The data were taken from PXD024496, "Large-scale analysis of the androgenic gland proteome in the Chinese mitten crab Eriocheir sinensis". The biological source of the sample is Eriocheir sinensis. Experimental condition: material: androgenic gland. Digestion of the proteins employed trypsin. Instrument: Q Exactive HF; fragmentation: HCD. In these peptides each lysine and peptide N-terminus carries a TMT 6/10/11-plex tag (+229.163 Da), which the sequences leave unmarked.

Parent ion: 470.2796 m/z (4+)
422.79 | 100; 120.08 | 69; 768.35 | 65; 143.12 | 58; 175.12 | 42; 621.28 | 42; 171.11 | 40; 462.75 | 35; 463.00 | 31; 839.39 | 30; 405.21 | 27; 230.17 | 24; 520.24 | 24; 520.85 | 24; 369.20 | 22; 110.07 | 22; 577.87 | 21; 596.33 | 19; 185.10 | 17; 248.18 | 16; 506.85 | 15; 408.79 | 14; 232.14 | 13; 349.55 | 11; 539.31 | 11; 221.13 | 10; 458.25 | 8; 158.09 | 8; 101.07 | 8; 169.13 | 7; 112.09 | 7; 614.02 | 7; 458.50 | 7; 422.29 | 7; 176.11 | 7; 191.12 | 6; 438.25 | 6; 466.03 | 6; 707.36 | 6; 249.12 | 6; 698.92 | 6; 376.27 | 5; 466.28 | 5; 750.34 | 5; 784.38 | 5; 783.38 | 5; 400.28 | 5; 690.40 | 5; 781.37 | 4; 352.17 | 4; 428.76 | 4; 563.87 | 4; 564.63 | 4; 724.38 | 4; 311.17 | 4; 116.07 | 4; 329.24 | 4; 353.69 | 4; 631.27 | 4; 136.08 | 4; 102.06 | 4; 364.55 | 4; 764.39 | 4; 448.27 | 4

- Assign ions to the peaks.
  y1 at 175.12, y2 at 232.14, y3 at 369.20, y3++ at 185.10, y5 at 539.31, y6 at 596.33, y7 at 724.38, b1 at 329.24, b4++ at 422.79, b6++ at 520.85, b7++ at 577.87, b10++ at 698.92, y1-NH3 at 158.09, y3-NH3 at 352.17, y7-NH3 at 707.36, b10-NH3++ at 690.40, parent-NH3++++ at 466.03, internal PVN at 311.17, Q immonium at 101.07, H immonium at 110.07, R-NH3 immonium at 112.09, whole tag at 230.17, parent-NH3++++ 13C at 466.28

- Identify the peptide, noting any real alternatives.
  VTGKPVNQGGIHGR
Probability: 0.99
Other contenders: n/a

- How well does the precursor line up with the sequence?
  By calculation the m/z is 470.2823, which means an error of -5.7 ppm.